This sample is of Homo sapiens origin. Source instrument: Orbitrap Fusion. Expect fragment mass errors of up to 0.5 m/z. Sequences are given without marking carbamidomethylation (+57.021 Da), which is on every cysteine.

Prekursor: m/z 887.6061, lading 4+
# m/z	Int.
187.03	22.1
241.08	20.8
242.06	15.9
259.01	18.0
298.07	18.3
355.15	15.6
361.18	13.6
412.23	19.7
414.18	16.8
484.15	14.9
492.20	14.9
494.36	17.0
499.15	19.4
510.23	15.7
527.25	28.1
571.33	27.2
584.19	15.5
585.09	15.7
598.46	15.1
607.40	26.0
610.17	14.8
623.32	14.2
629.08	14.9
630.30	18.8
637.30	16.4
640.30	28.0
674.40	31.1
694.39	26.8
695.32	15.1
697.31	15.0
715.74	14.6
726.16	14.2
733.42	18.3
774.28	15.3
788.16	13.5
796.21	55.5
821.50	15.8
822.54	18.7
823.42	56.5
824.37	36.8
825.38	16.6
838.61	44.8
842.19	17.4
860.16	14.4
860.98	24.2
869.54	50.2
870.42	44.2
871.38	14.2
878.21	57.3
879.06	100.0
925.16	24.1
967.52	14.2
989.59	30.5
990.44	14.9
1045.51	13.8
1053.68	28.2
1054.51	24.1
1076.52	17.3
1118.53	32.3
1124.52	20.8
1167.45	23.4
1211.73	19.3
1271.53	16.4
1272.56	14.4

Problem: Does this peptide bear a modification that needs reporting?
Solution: Yes, it is modified: phosphorylation on S5, a heavy SILAC label on K22 and a heavy SILAC label on K32.

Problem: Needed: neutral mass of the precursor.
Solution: From (m/z − 1.00728) × 4 we get 3546.395 Da.

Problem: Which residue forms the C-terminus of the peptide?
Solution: K, lysine.

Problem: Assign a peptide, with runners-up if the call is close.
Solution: AEQGS(ph)EEEGEGEEEEEEGGESK(+8)ADDPYAHLSK(+8)
Posterior probability: 99%

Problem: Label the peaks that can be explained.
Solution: 355.15 = y3 | 412.23 = y7++ | 492.20 = y4 | 527.25 = y9++ | 584.19 = b6-H3PO4 | 674.40 = y12++ | 796.21 = y15++ | 823.42 = y7 | 824.37 = y7 isotope | 842.19 = b8-H3PO4 | 925.16 = y17++ | 989.59 = y18++ | 1118.53 = y20++ | 1124.52 = y10 | 1211.73 = y22++

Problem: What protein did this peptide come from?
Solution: ATP-binding cassette sub-family F member 1 (ABCF1, Q8NE71), residues 224 to 255.

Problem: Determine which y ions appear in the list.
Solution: y3, y4, y7, y9, y10, y12, y15, y17, y18, y20 and y22.

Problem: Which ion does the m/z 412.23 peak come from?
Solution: Assignment for m/z 412.23: y7++, i.e. the last 7 residues (PYAHLSK), charge 2+.